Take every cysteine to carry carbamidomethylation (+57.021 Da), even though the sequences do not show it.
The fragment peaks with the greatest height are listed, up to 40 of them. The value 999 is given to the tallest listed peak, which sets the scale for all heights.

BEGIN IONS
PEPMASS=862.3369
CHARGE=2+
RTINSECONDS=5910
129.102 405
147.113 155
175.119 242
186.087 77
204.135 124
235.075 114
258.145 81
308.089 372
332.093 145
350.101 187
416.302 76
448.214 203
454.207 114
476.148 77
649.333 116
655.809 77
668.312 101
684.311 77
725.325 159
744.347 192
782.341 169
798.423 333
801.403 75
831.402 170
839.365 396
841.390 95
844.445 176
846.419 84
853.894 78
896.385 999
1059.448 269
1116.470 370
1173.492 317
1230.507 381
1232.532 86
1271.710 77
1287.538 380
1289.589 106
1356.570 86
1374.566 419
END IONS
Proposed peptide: DSM[Oxidation]SGGGGYGGGGGYGSER, 0.99
Mods: oxidation on M3
Calculated mass: 1722.6540 Da
Error: +3.0 ppm
Intensity explained: 59%
Bond coverage: 12 of 18
Organism: Danio rerio
Residues the ladder does not order: D1-M3, G13-Y15, G16-E18
Peak identities:
m/z 896.385: y10
m/z 1374.566: y16
m/z 839.365: y9
m/z 1230.507: y14
m/z 1287.538: y15
m/z 1116.470: y12
m/z 1173.492: y13
m/z 1059.448: y11
m/z 175.119: y1
m/z 448.214: y4
m/z 350.101: b3
m/z 782.341: y8
m/z 725.325: y7
m/z 332.093: b3-H2O
m/z 235.075: internal SM[Oxidation]
m/z 476.148: b5-H2O

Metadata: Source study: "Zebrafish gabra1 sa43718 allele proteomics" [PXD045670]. Source organism: Danio rerio. Sample conditions: material: whole brain homogenate. The digest was prepared with trypsin. Instrument | Q Exactive.